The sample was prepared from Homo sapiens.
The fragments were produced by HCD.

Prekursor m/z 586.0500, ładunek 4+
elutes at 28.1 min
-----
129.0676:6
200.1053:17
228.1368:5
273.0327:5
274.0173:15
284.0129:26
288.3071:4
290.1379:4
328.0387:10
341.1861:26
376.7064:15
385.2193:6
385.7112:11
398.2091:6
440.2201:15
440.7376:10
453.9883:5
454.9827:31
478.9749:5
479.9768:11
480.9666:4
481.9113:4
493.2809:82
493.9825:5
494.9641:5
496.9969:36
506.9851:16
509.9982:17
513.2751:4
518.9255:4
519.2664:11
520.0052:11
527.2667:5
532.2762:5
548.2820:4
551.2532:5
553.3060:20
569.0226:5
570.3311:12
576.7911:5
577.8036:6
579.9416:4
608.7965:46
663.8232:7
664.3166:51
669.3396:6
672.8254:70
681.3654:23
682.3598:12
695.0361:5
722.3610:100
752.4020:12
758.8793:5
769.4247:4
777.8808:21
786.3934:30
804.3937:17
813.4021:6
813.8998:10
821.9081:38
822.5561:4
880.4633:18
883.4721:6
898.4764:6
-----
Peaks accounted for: 532.2762 [y_4] | 669.3396 [y_5 +H] | 527.2667 [y_8++ +QQQ] | 608.7965 [y_9++ +Y] | 672.8254 [y_10++ +Q] | 722.3610 [y_11++ +V] | 481.9113 [y_11+++] | 786.3934 [y_12++ +Q] | 821.9081 [y_13++ +A] | 548.2820 [y_13+++] | 695.0361 [y_17+++] | 663.8232 [y_10-H2O++] | 664.3166 [y_10-NH3++] | 777.8808 [y_12-NH3++] | 813.4021 [y_13-NH3++] | 519.2664 [QVQY internal] | 813.8998 [y_13-NH3++ isotope]
Interpretation: KEKALQAQVQYQQQHEQQK selected as M+1, 0.55; else KEKALQ[Deamidated]AQVQYQQQHEQQK, 0.35
Observed mass: 2340.171 Da (M+1 peak)